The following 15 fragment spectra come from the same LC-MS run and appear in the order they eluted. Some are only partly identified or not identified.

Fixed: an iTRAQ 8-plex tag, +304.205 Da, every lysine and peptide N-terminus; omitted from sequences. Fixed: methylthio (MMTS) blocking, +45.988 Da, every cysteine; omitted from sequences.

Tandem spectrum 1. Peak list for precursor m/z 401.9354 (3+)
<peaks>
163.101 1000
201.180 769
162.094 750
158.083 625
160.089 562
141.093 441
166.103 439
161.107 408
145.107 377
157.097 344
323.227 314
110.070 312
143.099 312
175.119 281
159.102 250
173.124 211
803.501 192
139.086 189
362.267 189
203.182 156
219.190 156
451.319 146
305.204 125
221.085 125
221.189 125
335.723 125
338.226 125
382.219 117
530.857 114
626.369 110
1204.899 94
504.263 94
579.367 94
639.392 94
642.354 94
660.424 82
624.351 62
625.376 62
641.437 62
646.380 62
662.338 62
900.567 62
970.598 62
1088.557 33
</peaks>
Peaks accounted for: none
Peptide: none found
Precursor neutral mass: 1202.784 Da

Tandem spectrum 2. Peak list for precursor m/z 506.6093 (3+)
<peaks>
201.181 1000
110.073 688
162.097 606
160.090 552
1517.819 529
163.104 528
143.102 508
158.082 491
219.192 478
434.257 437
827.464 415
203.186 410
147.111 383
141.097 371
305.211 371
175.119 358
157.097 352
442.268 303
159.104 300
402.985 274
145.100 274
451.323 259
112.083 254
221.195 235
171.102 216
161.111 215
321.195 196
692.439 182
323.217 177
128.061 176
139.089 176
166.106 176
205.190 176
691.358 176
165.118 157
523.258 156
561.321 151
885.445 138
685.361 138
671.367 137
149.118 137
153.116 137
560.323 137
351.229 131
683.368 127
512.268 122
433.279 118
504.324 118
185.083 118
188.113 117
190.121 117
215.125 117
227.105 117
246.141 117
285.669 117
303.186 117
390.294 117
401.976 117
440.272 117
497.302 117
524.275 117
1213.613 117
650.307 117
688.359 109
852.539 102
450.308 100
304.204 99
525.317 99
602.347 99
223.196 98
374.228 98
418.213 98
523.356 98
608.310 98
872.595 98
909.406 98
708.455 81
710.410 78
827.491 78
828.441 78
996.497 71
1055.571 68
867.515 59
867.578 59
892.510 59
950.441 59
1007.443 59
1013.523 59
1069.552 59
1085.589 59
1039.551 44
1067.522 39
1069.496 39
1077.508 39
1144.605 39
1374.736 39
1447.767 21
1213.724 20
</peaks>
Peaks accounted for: none
Peptide: no peptide assigned
Precursor neutral mass: 1516.806 Da

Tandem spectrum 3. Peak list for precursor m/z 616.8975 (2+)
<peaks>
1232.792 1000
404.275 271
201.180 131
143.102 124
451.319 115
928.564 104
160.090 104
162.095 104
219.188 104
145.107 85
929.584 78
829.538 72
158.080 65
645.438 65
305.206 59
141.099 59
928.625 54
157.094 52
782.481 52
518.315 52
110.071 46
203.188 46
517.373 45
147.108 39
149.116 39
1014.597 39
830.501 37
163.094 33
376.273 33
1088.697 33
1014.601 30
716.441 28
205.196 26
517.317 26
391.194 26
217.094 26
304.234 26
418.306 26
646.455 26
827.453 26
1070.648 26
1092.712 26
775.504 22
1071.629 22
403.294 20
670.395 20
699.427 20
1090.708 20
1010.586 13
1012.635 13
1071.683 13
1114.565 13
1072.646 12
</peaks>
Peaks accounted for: none
Peptide: unassigned
Precursor neutral mass: 1231.780 Da

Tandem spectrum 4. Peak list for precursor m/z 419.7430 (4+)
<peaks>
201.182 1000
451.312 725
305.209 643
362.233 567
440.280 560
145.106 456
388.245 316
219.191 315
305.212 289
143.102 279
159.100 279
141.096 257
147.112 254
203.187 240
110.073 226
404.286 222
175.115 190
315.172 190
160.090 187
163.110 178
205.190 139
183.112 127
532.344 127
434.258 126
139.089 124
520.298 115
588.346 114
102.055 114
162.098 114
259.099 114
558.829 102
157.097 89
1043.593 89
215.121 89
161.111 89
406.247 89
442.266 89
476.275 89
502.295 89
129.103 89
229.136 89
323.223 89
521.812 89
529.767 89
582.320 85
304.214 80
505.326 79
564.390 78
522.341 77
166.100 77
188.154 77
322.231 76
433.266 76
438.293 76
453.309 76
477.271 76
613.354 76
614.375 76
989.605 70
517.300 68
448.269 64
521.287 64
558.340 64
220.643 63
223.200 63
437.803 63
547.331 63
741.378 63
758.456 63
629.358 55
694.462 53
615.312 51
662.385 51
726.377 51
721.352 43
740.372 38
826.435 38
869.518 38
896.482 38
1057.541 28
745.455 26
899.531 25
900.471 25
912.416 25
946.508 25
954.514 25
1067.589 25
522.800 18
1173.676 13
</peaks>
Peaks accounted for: none
Peptide: unassigned
Precursor neutral mass: 1674.943 Da

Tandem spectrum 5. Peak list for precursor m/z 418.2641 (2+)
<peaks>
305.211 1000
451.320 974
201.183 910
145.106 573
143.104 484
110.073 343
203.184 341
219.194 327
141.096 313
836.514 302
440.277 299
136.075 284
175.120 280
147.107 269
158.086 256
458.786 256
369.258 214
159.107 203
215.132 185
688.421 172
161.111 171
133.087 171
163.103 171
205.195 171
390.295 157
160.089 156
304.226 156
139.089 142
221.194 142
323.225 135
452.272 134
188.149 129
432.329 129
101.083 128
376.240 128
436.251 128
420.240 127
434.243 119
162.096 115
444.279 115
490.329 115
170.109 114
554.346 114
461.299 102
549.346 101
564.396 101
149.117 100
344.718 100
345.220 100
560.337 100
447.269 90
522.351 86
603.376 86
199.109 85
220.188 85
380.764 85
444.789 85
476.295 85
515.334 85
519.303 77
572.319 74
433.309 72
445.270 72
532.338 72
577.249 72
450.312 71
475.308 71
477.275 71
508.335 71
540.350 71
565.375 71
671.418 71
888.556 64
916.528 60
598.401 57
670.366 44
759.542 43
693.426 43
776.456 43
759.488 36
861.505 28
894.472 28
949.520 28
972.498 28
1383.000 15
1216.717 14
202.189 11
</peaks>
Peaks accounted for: none
Peptide: no peptide assigned
Precursor neutral mass: 834.514 Da

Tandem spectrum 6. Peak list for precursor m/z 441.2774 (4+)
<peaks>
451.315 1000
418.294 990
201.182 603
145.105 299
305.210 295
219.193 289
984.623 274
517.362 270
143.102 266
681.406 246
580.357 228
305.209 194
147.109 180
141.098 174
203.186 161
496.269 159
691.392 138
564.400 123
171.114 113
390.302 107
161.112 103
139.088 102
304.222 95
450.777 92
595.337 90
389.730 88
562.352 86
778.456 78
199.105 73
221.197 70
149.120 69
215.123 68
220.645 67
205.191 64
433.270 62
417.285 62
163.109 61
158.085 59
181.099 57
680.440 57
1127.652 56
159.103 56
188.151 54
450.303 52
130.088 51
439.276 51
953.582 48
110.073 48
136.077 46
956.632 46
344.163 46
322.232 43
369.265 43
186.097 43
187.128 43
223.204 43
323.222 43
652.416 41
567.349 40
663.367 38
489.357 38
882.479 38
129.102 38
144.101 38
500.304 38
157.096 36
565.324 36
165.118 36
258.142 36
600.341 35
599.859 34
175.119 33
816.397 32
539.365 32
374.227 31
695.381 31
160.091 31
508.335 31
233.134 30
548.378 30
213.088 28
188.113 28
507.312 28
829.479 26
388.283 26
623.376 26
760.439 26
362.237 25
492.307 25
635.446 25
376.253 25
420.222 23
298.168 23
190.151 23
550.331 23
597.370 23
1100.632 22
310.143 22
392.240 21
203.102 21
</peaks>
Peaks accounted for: none
Peptide: no confident match
Precursor neutral mass: 1761.080 Da

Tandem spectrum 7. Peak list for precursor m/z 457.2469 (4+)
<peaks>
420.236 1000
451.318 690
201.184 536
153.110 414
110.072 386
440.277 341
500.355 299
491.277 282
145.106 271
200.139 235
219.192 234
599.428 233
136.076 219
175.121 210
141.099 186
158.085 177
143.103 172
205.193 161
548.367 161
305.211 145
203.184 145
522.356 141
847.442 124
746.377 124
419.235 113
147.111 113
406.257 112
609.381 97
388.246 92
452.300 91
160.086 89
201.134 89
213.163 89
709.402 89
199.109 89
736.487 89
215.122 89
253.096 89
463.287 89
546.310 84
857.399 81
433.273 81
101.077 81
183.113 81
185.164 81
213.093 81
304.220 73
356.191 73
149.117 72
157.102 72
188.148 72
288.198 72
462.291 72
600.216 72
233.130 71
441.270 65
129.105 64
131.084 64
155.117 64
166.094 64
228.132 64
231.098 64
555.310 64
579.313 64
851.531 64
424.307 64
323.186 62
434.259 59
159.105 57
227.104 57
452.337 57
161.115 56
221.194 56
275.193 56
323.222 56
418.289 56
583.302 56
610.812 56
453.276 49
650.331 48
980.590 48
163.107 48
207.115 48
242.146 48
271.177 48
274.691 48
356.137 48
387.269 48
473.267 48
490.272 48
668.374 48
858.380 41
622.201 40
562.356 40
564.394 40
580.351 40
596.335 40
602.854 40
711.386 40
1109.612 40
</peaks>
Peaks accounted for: none
Peptide: none found
Precursor neutral mass: 1824.958 Da

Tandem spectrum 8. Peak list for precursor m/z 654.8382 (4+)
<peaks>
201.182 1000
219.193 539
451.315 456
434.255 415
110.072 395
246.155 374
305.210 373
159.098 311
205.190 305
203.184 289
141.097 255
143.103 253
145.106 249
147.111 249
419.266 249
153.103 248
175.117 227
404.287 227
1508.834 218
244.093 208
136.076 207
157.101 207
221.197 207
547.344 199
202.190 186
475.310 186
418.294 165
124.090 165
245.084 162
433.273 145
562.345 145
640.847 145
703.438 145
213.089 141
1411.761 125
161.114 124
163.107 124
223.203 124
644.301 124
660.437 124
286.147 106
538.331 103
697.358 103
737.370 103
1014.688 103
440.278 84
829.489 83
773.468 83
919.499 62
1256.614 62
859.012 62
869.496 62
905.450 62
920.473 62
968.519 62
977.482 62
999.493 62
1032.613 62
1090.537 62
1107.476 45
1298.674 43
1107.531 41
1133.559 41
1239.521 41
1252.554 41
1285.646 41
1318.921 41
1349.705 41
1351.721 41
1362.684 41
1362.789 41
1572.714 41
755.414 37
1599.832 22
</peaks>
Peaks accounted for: none
Peptide: unidentified
Precursor neutral mass: 2615.324 Da

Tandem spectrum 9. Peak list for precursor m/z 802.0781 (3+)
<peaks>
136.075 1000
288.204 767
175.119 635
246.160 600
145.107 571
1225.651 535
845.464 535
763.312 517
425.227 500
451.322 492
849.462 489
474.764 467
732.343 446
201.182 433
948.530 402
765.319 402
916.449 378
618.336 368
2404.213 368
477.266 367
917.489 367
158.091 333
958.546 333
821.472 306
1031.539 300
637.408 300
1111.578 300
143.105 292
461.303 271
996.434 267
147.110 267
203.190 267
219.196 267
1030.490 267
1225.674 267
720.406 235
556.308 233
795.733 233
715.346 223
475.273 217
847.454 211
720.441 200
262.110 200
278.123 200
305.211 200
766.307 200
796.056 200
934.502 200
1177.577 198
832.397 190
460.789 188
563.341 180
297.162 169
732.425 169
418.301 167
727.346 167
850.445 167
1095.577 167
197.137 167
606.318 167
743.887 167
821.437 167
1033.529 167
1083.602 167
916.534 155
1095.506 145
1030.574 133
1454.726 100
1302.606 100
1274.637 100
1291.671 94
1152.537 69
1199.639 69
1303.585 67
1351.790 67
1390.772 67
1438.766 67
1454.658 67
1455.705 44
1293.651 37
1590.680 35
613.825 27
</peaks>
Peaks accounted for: none
Peptide: no peptide assigned
Precursor neutral mass: 2403.212 Da

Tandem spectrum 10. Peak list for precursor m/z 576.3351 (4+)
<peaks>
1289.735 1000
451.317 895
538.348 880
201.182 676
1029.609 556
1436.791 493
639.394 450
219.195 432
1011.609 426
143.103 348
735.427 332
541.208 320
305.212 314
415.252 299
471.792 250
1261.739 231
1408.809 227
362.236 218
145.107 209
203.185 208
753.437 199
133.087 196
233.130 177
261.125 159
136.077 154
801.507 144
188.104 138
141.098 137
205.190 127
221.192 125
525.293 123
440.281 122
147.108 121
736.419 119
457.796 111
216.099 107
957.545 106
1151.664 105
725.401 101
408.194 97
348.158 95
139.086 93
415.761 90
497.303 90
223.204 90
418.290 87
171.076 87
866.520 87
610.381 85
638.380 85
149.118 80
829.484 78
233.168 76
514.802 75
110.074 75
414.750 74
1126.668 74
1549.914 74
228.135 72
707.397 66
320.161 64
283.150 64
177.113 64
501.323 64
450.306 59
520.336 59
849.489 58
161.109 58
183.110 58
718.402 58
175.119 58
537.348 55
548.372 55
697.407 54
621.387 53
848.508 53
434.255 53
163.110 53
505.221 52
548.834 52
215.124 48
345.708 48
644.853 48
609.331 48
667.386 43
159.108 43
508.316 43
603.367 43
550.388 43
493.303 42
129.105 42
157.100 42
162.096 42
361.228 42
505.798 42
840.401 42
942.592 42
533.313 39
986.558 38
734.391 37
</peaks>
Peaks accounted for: none
Peptide: unknown
Precursor neutral mass: 2301.311 Da

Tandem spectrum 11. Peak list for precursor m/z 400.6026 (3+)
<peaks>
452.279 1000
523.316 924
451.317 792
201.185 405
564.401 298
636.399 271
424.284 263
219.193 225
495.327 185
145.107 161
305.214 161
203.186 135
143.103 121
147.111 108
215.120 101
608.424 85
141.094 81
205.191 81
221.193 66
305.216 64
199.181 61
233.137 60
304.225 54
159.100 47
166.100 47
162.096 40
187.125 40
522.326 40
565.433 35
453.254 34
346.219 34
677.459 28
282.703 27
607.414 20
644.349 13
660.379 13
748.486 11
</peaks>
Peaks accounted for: none
Peptide: no peptide assigned
Precursor neutral mass: 1198.786 Da

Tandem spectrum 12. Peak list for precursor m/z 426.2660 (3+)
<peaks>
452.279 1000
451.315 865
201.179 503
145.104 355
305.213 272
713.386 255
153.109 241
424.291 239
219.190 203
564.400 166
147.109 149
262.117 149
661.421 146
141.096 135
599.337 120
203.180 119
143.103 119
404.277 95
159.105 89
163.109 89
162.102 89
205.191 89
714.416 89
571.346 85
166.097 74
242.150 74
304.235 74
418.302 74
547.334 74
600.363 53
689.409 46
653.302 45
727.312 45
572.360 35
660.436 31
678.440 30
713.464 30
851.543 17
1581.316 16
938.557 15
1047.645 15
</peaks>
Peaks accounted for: none
Peptide: no confident match
Precursor neutral mass: 1275.776 Da

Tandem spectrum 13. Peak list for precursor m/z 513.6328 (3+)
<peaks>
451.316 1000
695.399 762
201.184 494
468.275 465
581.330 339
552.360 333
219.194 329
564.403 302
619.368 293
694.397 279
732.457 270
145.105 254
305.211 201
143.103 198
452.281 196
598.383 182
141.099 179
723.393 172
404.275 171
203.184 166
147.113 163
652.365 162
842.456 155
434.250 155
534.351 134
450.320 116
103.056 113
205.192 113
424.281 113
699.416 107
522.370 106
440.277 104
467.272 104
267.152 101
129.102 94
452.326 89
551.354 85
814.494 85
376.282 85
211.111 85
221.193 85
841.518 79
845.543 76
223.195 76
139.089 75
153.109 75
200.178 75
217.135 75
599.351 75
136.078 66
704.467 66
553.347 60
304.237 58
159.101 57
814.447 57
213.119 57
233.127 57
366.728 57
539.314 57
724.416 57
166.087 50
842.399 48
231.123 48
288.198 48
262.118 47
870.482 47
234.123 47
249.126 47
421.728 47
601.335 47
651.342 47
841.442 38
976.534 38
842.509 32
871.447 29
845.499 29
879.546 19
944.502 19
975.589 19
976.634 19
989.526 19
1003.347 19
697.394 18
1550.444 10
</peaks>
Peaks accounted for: whole tag = 305.211, b(1) = 434.250, y(1) = 451.316, b(2) = 581.330, b(3) = 652.365, a(4) = 695.399, b(4) = 723.393, b(5) = 870.482
Peptide: EFAAFFAK
Probability: 0.70
Could also be: something unlisted (0.30)
Precursor neutral mass: 1537.877 Da

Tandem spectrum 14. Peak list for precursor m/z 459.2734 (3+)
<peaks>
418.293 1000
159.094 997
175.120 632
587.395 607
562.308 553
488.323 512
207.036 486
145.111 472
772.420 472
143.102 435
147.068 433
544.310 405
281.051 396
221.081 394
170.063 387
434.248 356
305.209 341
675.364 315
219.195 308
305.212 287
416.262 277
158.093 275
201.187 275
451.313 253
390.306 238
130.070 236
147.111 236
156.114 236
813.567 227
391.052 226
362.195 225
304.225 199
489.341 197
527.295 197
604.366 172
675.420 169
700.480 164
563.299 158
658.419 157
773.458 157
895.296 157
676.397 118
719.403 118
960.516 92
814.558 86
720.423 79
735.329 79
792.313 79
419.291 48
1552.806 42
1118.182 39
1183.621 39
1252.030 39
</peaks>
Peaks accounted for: y(1)-17 = 158.093, immonium W = 159.094, y(1) = 175.120, whole tag = 305.212, a(1) = 390.306, y(3) = 416.262, b(1) = 418.293, y(4)-17 = 527.295, y(4) = 544.310, b(2) = 604.366, b(3) = 719.403, y(6) = 772.420
Peptide: LWDLQQLR
Probability: 0.75
Could also be: something unlisted (0.25)
Precursor neutral mass: 1374.798 Da

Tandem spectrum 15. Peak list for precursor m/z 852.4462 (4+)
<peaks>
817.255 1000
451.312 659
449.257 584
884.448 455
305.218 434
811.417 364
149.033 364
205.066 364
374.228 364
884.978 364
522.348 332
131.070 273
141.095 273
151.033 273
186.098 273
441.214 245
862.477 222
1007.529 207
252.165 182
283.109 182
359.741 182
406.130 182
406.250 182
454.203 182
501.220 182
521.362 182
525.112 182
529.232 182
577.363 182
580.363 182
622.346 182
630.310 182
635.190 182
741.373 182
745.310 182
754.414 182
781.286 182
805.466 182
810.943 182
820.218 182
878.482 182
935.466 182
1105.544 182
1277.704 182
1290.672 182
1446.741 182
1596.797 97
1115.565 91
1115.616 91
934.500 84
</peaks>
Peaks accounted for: none
Peptide: no reliable match
Precursor neutral mass: 3405.756 Da

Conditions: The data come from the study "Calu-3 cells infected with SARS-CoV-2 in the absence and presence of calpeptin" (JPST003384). In terms of species, the sample is from Homo sapiens. Sample conditions: strain: Calu-3; material: cells. The proteins underwent trypsin digestion. The data come from TripleTOF 5600.